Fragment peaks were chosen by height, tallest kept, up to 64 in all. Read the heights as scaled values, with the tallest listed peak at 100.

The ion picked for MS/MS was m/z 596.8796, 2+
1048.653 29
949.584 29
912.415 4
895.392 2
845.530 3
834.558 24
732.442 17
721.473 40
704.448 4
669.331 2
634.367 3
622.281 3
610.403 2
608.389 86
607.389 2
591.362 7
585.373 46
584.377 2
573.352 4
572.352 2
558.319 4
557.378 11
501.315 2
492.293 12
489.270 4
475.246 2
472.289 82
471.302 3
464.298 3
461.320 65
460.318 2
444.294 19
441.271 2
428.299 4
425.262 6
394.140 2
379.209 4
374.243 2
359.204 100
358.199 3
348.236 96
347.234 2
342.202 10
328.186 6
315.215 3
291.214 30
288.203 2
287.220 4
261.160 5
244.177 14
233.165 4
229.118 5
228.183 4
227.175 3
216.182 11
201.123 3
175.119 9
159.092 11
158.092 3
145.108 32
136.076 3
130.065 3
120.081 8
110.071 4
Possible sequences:
#1 [iTRAQ4plex]-VDLLFLGK[iTRAQ4plex], very strong, 99%
Chemical formula: C52[13C]6H97N11[15N]2O13 | Calculated monoisotopic mass: 1191.7471 Da | Explained intensity: 83% | Bond coverage: 7 of 7 | Stretches of unproven order: none
Explained peaks: immonium F (120.081), intact tag (145.108), internal-DL-CO (201.123), a1 (216.182), internal-LL (227.175), internal-DL (229.118), internal-LF-CO (233.165), b1 (244.177), internal-LF (261.160), y1 (291.214), internal-DLL (342.202), y2 (348.236), b2 (359.204), internal-LLF (374.243), a3 (444.294), y3 (461.320), b3 (472.289), internal-DLLF (489.270), a4 (557.378), b4 (585.373), y4-NH3 (591.362), y4 (608.389), y5-NH3 (704.448), y5 (721.473), b5 (732.442), y6 (834.558), b6 (845.530), y7 (949.584)

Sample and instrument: The sample was sourced from Mus musculus. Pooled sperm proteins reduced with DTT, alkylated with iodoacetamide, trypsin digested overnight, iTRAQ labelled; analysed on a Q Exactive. The sample: material: sperm; itraq mix: Cmtm4 knockout and wild type. Protease used: trypsin. Run on Q Exactive.